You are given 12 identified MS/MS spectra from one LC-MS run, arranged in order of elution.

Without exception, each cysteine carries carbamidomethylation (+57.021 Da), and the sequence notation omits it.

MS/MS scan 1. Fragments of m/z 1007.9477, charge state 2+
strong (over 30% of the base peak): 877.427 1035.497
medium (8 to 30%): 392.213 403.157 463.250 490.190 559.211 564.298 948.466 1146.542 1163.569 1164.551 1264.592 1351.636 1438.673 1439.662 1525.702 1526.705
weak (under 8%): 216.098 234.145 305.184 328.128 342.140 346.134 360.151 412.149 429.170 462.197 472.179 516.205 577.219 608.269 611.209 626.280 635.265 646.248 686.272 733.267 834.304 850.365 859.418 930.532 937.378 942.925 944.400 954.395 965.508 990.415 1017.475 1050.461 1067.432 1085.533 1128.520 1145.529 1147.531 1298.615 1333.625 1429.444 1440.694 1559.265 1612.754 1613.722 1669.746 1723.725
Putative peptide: (carb)-SSQGSSSSTQSAPSETASASK (confidence 0.99)
PTMs: carbamylation on the N-terminus
Monoisotopic mass: 2013.8723 Da
Mass error: +4.2 ppm
Protein: MYND-type zinc finger-containing chromatin reader ZMYND8 (ZMYND8, Q9ULU4)
Assigned peaks:
ion	m/z
y2	234.145
y3	305.184
y4	392.213
y5	463.250
y6	564.298
y9	877.427
y10	948.466
y11	1035.497
y12	1163.569
y13	1264.592
y14	1351.636
y15	1438.673
y16	1525.702
y17	1612.754
y18	1669.746
y20^2	942.925
b3	346.134
b4	403.157
b5	490.190
b6	577.219
b11	1067.432
y9-18	859.418
y11-18	1017.475
y12-18	1145.529
y12-17	1146.542
y14-18	1333.625
b3-18	328.128
b5-18	472.179
b6-18	559.211
b7-18	646.248
b8-18	733.267
a5	462.197
internal SQ	216.098
internal SQGS	360.151
y16+i	1526.705

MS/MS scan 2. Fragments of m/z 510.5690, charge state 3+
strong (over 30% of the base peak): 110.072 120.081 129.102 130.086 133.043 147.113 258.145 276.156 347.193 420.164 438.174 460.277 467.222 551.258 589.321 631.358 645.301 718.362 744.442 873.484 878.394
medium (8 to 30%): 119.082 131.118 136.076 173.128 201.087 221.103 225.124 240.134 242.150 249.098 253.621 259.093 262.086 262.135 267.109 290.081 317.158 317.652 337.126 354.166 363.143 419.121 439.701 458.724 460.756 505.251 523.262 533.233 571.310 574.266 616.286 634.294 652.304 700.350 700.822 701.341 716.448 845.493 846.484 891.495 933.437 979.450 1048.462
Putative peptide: EHNGLTCEELAEK (confidence 0.99)
PTMs: only the fixed ones
Monoisotopic mass: 1528.6828 Da
Mass error: +1.6 ppm
Protein: E3 ubiquitin-protein ligase RNF216 (RNF216, Q9NWF9)
Assigned peaks:
ion	m/z
y1	147.113
y2	276.156
y3	347.193
y4	460.277
y5	589.321
y6	718.362
y7	878.394
y7^2	439.701
y8	979.450
y12^2	700.822
b2	267.109
b4	438.174
b5	551.258
b6	652.304
y1-18	129.102
y1-17	130.086
y2-18	258.145
y5-18	571.310
y6-18	700.350
y6-17	701.341
b2-18	249.098
b3-18	363.143
b4-18	420.164
b6-18	634.294
b6-18^2	317.652
a5	523.262
internal AE	201.087
internal EE	259.093
internal TC	262.086
internal CE	290.081
internal CEE	419.121
imm H	110.072
imm C(cam)	133.043

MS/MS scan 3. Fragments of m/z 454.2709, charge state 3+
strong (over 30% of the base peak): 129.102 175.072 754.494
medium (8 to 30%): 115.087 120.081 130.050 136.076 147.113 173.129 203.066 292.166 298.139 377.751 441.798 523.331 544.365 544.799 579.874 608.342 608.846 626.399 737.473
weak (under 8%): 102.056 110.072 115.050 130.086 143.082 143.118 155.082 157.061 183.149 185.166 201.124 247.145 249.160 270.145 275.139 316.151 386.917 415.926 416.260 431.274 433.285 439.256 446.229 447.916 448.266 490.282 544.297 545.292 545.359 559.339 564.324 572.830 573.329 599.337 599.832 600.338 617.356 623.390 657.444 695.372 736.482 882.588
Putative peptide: DSLYKPILRQK (confidence 0.99)
PTMs: none
Monoisotopic mass: 1359.7874 Da
Mass error: +2.5 ppm
Protein: Ribosome biogenesis protein BMS1 homolog (BMS1, Q14692)
Assigned peaks:
ion	m/z
y1	147.113
y3	431.274
y4	544.365
y5	657.444
y6	754.494
y6^2	377.751
y7	882.588
y7^2	441.798
y8^2	523.331
y9^2	579.874
y9^3	386.917
y10^2	623.390
y10^3	415.926
b2	203.066
b3	316.151
y1-18	129.102
y1-17	130.086
y6-17	737.473
y7-17^2	433.285
b3-18	298.139
b10-17^2	599.337
a2	175.072
precursor-18^3	448.266
internal SL-28	173.129
internal SL	201.124
internal YK	292.166
imm Y	136.076
y10^3+i	416.260

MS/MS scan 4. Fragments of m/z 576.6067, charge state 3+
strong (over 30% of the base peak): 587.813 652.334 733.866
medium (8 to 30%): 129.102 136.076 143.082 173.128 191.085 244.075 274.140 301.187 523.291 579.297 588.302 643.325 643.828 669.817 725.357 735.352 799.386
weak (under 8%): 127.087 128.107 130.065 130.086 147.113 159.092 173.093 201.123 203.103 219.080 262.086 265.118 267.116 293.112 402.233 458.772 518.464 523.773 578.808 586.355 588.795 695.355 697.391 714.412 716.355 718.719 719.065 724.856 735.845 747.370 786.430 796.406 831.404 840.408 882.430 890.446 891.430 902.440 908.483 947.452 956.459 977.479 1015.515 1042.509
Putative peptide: (carb)-SMYEEEINETRRK (confidence 0.99)
PTMs: carbamylation on the N-terminus
Monoisotopic mass: 1726.7944 Da
Mass error: +2.2 ppm
Protein: Lamin-B1 (LMNB1, P20700)
Assigned peaks:
ion	m/z
y1	147.113
y7^2	458.772
y8^2	523.291
y9^2	587.813
y10^2	652.334
y11^2	733.866
y12^2	799.386
b2	262.086
y1-18	129.102
y1-17	130.086
y9-18^2	578.808
y9-17^2	579.297
y10-18^2	643.325
y11-18^2	724.856
y11-17^2	725.357
b2-18	244.075
internal YE-28	265.118
internal YE	293.112
imm Y	136.076
y10-18^2+i	643.828

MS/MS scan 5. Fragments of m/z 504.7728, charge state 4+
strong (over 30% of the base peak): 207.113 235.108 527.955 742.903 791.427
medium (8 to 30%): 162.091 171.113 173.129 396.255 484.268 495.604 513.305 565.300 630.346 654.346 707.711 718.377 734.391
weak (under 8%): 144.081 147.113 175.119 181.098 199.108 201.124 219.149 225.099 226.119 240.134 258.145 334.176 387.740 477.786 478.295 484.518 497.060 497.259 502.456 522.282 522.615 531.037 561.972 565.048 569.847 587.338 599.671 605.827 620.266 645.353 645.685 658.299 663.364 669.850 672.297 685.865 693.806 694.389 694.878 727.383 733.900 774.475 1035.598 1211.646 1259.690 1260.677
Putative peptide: SFVTPPQSHFVRVSTAQK (confidence 0.90)
PTMs: none
Monoisotopic mass: 2015.0589 Da
Mass error: +1.6 ppm
Protein: RecQ-like DNA helicase BLM (BLM, P54132)
Assigned peaks:
ion	m/z
y1	147.113
y9	1035.598
y11	1259.690
y11^2	630.346
y13^2	742.903
y13^3	495.604
y14^2	791.427
y14^3	527.955
b2	235.108
b3	334.176
y2-17	258.145
y12-17^2	685.865
y13-18^2	733.900
y13-17^2	734.391
a2	207.113
internal TP-28	171.113
internal VT-28	173.129
internal TP-18	181.098
internal TP	199.108
internal VT	201.124
internal SH	225.099
internal PQ	226.119

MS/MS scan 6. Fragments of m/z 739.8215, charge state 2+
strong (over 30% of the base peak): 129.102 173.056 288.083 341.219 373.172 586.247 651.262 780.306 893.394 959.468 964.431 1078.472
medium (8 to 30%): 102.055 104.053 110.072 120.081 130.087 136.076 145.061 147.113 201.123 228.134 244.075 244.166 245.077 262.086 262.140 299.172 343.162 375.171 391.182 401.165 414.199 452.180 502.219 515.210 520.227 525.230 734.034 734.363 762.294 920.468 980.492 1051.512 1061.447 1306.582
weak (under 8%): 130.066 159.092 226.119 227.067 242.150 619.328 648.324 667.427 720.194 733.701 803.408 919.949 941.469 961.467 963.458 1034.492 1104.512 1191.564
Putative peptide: (carb)-EDINAIEMEEDK (confidence 0.99)
PTMs: carbamylation on the N-terminus
Monoisotopic mass: 1477.6243 Da
Mass error: +2.8 ppm
Protein: RNA-binding protein 25 (RBM25, P49756)
Assigned peaks:
ion	m/z
y1	147.113
y2	262.140
y3	391.182
y4	520.227
y5	651.262
y6	780.306
y7	893.394
y8	964.431
y9	1078.472
y10	1191.564
y11	1306.582
b1	173.056
b2	288.083
b3	401.165
b4	515.210
b5	586.247
y1-18	129.102
y1-17	130.087
y4-18	502.219
y6-18	762.294
y9-17	1061.447
a1	145.061
a3	373.172
internal ED-18	227.067
internal IN	228.134
internal ED	245.077
internal INA	299.172
internal DIN	343.162
internal DINA	414.199
imm E	102.055
imm M	104.053

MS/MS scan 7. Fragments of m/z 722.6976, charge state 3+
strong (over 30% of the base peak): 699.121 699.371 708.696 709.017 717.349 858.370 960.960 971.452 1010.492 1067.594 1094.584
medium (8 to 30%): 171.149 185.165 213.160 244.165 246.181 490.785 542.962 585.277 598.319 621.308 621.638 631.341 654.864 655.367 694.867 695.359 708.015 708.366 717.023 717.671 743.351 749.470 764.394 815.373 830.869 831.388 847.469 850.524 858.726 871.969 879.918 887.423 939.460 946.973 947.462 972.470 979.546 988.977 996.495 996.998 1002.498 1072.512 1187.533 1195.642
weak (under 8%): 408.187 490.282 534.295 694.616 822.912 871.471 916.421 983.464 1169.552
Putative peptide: (carb)-TEQRNADLTDETSRLFVK (confidence 0.99)
PTMs: carbamylation on the N-terminus
Monoisotopic mass: 2165.0713 Da
Mass error: -0.1 ppm
Protein: YEATS domain-containing protein 2 (YEATS2, Q9ULM3)
Assigned peaks:
ion	m/z
y2	246.181
y6	749.470
y7	850.524
y8	979.546
y8^2	490.282
y9	1094.584
y10	1195.642
y10^2	598.319
y11^2	654.864
b6	743.351
b7	858.370
b8	971.452
b9	1072.512
b10	1187.533
b14^2	830.869
b15^2	887.423
b16^2	960.960
b17^2	1010.492
y17-18^2	1002.498
precursor-17^3	717.023
y11^2+i	655.367

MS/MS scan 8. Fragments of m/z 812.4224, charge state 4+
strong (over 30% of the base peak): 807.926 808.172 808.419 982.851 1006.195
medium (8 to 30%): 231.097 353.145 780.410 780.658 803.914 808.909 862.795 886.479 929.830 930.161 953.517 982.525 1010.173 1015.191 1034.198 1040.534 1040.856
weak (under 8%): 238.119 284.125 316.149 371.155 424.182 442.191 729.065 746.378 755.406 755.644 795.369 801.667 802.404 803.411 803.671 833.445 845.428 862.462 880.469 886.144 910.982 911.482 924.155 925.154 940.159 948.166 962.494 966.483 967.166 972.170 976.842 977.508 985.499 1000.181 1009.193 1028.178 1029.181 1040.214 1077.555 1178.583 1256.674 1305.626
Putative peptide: ETASAMATLGEARLREMEALQSLRLANEGK (confidence 0.90)
PTMs: none
Monoisotopic mass: 3245.6496 Da
Mass error: +3.3 ppm
Protein: Lysine-specific demethylase 5B (KDM5B, Q9UGL1)
Assigned peaks:
ion	m/z
y14^2	780.410
y19^3	729.065
y23^3	862.462
y24^3	886.144
y25^3	929.830
y26^3	953.517
y27^3	982.525
y28^3	1006.195
b2	231.097
b27^3	972.170
b28^3	1015.191
b29^3	1034.198
y3-17	316.149
b3-18	284.125
b4-18	371.155
b5-18	442.191
precursor-18^4	807.926
precursor-17^4	808.172
precursor-17^4+i	808.419
y23^3+i	862.795
y24^3+i	886.479
y25^3+i	930.161
y27^3+i	982.851

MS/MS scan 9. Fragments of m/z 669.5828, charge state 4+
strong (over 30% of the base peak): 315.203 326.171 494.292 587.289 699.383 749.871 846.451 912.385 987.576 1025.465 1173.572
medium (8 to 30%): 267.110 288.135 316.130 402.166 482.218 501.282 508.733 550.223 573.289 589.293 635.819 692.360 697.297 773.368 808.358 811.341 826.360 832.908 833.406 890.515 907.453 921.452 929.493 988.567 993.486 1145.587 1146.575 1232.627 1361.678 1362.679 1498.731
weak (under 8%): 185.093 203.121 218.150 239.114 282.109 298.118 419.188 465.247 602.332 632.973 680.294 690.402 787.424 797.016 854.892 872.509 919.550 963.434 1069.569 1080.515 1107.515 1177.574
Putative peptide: HEYFRETPLPIDPSM(ox)FPTWPAK (confidence 0.99)
PTMs: oxidation on M15
Monoisotopic mass: 2674.2890 Da
Mass error: +4.9 ppm
Assigned peaks:
ion	m/z
y2	218.150
y3	315.203
y4	501.282
y5	602.332
y6	699.383
y7	846.451
y8	993.486
y9	1080.515
y10	1177.574
y10^2	589.293
y16^2	907.453
b2	267.110
b6^3	288.135
b7	963.434
b7^2	482.218
b9	1173.572
b9^2	587.289
b10^2	635.819
b11^2	692.360
b12	1498.731
b12^2	749.871
y8-64	929.493
b14-18^2	832.908
b14-17^2	833.406
a2	239.114
internal PS	185.093
internal PID	326.171

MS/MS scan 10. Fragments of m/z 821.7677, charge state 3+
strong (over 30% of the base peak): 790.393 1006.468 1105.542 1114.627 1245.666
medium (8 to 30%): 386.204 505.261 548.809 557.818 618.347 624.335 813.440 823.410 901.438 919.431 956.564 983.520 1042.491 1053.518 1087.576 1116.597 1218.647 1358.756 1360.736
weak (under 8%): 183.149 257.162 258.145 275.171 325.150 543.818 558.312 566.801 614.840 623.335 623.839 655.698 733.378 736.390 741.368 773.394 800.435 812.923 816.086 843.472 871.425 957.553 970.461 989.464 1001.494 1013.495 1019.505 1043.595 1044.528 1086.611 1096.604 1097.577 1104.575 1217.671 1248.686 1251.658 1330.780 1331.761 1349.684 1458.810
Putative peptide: SANSTLRLLSAMLVSEGDLTEQK (confidence 0.99)
PTMs: none
Monoisotopic mass: 2462.2687 Da
Mass error: +5.1 ppm
Protein: Sister chromatid cohesion protein PDS5 homolog A (PDS5A, Q29RF7)
Assigned peaks:
ion	m/z
y2	275.171
y4	505.261
y5	618.347
y6	733.378
y7	790.393
y8	919.431
y9	1006.468
y10	1105.542
y12	1349.684
b8	843.472
b9	956.564
b10	1043.595
b11	1114.627
b11^2	557.818
b12	1245.666
b12^2	623.335
b13	1358.756
y2-18	257.162
y2-17	258.145
y3-18	386.204
y8-18	901.438
y20-17^2	1087.576
b11-18	1096.604
b11-17	1097.577
b11-18^2	548.809
a12	1217.671
precursor-17^3	816.086
b12^2+i	623.839

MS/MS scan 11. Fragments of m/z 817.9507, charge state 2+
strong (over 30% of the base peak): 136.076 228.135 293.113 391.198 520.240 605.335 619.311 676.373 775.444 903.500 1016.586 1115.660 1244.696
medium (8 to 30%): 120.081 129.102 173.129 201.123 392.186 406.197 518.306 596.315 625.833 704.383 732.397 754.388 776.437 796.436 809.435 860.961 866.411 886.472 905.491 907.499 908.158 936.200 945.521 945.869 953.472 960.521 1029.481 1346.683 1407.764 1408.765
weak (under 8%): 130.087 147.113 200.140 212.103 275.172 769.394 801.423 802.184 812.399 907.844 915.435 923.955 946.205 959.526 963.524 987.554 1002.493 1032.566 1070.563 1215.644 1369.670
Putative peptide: (carb)-AIYEVLQVASSRAGK (confidence 0.99)
PTMs: carbamylation on the N-terminus
Monoisotopic mass: 1633.8788 Da
Mass error: +4.9 ppm
Protein: DNA (cytosine-5)-methyltransferase 3A (DNMT3A, Q9Y6K1)
Assigned peaks:
ion	m/z
y1	147.113
y3	275.172
y5	518.306
y6	605.335
y7	676.373
y8	775.444
y9	903.500
y10	1016.586
y11	1115.660
y12	1244.696
y13	1407.764
y13^2	704.383
b2	228.135
b3	391.198
b4	520.240
b5	619.311
b6	732.397
b8	959.526
y1-18	129.102
y1-17	130.087
y9-17	886.472
a2	200.140
precursor-17^2	809.435
internal YE	293.113
internal IYE	406.197
imm Y	136.076
y13+i	1408.765

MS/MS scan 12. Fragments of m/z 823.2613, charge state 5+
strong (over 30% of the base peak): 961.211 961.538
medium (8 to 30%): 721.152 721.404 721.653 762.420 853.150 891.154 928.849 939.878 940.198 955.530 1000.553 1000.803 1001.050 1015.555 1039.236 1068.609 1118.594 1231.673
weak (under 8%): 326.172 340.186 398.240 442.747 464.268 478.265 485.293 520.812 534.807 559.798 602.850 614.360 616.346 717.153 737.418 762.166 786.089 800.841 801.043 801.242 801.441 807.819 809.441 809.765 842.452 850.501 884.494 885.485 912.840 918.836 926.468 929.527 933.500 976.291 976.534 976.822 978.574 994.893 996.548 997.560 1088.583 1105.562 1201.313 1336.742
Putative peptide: IPTAKPELFAYPLDWSIVDSILM(ox)ERRIRPWINKK (confidence 0.90)
PTMs: oxidation on M23
Monoisotopic mass: 4111.2445 Da
Mass error: +6.2 ppm
Protein: RNA-binding protein 25 (RBM25, P49756)
Assigned peaks:
ion	m/z
y15^2	978.574
y21^3	891.154
y22^3	928.849
y23^3	961.211
y24^3	1015.555
y25^3	1039.236
y29^3	1201.313
b7	737.418
b8	850.501
b9	997.560
b10	1068.609
b10^2	534.807
b11	1231.673
b11^2	616.346
b13^2	721.404
internal PLD	326.172
internal PEL	340.186
internal PTAK	398.240
y23^3+i	961.538

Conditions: The sample was sourced from Homo sapiens. Sample details: strain: U2OS; treatment: untreated; time: 0 h; extract: His10-SUMO-2 conjugate purification (denaturing). Digested with trypsin. Fragmented using HCD.